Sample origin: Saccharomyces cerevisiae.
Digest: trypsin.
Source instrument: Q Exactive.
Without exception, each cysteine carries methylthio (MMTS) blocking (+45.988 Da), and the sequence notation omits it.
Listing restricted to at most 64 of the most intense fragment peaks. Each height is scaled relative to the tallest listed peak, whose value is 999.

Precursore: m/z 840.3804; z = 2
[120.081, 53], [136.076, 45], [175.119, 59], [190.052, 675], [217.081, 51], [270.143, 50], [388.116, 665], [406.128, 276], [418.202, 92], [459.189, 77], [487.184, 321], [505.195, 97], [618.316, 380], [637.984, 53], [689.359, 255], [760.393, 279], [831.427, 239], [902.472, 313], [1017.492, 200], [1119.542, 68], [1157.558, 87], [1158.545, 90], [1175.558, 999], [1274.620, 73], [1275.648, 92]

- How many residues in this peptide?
  Number of residues: 16.

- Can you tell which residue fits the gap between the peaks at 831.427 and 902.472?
  The match is alanine (A): gap 71.045, residue mass 71.037.

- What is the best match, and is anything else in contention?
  {"[Acetyl]-M[Oxidation]DTVGTDAAAASINER": 0.99}

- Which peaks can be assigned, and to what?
  y_1 = 175.119, b_1 = 190.052, int DT = 217.081, b_3-18 = 388.116, b_3 = 406.128, y_3 = 418.202, b_4-18 = 487.184, b_4 = 505.195, y_5 = 618.316, y_6 = 689.359, y_7 = 760.393, y_8 = 831.427, y_9 = 902.472, y_10 = 1017.492, y_12-18 = 1157.558, y_12-17 = 1158.545, y_12 = 1175.558, y_13 = 1274.620

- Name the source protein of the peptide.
  SRP-independent targeting protein 1 (SND1, Q04007), residues 1 to 16.

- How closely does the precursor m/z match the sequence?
  Compared with the calculated m/z (840.3807), the error amounts to -0.3 ppm.

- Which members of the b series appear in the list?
  b1, b3 and b4.